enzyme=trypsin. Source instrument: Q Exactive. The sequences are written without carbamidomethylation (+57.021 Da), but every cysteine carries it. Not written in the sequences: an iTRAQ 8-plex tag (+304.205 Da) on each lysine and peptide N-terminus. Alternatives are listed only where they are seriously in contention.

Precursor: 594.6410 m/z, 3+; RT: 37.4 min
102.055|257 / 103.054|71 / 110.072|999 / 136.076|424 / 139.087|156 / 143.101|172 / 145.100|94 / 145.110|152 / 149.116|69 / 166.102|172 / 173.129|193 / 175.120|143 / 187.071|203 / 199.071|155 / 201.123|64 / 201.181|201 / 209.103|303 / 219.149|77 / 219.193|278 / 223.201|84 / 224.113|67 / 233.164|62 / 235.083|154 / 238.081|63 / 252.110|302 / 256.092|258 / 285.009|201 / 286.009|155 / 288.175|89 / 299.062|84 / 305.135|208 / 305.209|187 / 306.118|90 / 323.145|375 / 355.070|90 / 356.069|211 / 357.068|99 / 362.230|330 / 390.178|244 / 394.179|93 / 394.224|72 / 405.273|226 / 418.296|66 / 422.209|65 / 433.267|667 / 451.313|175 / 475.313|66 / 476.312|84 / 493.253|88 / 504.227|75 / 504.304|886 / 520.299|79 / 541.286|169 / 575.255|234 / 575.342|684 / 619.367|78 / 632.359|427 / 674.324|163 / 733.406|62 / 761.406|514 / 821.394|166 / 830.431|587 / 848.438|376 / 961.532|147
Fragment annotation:
390.178 → y3 +HAY
504.227 → y4 +N
575.255 → y5 +A
674.324 → y6 +V
821.394 → y7 +F
362.230 → b1 +G
433.267 → b2 +A
504.304 → b3 +A
575.342 → b4 +A
632.359 → b5 +G
761.406 → b6 +E
848.438 → b7 +S
961.532 → b8 +L
830.431 → b7-H2O
405.273 → a2
476.312 → a3
733.406 → a6
173.129 → int. SL-CO
187.071 → int. GE
201.123 → int. SL
209.103 → int. HA
224.113 → int. NH-CO
252.110 → int. NH
323.145 → int. ANH
394.179 → int. ANHA
422.209 → int. VANH
102.055 → E immonium
110.072 → H immonium
136.076 → Y immonium
305.209 → intact tag
Peptide: GAAAGESLFVANHAY
Assignment confidence: 99%
Close rivals: none found
Elemental formula: C73[13C]7H120N21[15N]O24
Calculated monoisotopic mass: 1780.9051 Da
Precursor error: -2.2 ppm
Intensity explained: 68%